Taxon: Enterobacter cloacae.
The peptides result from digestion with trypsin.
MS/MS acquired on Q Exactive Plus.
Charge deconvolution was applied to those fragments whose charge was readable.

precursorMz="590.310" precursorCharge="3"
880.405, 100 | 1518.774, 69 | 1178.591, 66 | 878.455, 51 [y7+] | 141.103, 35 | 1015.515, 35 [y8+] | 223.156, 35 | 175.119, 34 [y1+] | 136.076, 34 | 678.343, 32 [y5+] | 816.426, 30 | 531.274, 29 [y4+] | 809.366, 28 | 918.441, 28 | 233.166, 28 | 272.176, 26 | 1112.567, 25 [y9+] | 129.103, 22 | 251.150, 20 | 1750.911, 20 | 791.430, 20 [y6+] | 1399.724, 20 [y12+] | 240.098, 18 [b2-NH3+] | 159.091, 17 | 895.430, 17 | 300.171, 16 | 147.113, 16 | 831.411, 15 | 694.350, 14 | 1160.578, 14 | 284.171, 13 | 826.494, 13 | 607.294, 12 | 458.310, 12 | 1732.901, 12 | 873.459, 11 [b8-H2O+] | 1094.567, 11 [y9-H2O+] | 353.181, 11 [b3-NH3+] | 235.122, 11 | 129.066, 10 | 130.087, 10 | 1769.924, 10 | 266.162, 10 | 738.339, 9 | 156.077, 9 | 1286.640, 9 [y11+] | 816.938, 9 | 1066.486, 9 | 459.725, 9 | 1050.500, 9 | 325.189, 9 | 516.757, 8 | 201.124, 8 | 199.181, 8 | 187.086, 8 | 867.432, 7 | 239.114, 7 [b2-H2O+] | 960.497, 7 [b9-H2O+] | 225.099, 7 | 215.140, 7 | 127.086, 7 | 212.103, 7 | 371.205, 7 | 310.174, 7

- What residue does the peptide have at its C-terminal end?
  Arginine (R).

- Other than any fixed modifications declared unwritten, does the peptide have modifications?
  Yep: carbamidomethylation on C14.

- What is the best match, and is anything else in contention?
  QQLLSSPHSLFPVC[Carbamidomethyl]R
Conf.: 99%
Competing matches: n/a

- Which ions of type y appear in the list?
  y1, y4, y5, y6, y7, y8, y9, y11 and y12.

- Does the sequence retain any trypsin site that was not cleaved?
  Count: 0.